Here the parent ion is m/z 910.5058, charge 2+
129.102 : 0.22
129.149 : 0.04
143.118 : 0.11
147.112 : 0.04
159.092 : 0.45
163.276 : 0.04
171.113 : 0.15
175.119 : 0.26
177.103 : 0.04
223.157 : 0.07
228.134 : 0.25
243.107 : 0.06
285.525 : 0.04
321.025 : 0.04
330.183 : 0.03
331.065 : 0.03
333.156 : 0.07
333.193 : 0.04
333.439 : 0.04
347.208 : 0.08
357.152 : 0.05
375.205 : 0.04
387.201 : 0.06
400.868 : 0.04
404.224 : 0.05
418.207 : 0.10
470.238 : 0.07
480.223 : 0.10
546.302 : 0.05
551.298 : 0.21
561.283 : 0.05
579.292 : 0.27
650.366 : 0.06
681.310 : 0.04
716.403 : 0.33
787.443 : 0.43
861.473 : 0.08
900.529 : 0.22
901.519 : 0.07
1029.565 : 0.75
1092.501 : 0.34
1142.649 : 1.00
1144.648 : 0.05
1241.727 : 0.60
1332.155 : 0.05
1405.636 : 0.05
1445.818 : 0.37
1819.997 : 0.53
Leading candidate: VAGFGFVIELAGLKGADR (0.99)
PTMs: none
Calculated mass: 1818.9992 Da
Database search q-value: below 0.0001
Peak identities: {"y(1)": 175.12, "y(4)": 418.21, "y(5)": 546.30, "y(7)": 716.40, "y(8)": 787.44, "y(9)": 900.53, "y(10)": 1029.57, "y(11)": 1142.65, "y(12)": 1241.73, "y(14)": 1445.82, "b(2)": 171.11, "b(3)": 228.13, "b(4)": 375.21, "b(6)": 579.29, "b(6)-H2O": 561.28, "a(2)": 143.12, "a(4)": 347.21, "a(6)": 551.30, "prec-H2O++": 901.52, "internal-AGFG": 333.16}

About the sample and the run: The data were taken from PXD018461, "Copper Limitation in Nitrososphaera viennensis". Biological source: Nitrososphaera viennensis EN76. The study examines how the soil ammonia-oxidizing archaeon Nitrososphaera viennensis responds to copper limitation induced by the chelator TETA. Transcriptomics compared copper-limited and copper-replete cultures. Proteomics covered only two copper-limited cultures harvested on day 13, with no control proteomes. Biomass filtered, bead-beating lysis, TRIzol protein extraction, methanol/acetone wash, in-solution Lys-C/trypsin digestion, desalting; 0.5 µg peptides on EASY-Spray C18, label-free DDA HCD on Q Exactive Plus. Sample conditions: strain: EN76; material: cells; treatment: copper limitation (TETA chelator); time: 13 days; extract: TRIzol protein extract. Digestion protease: trypsin. The mass spectrometer was Q Exactive Plus. Fragments with a clear isotope pattern were recalculated as singly charged ions.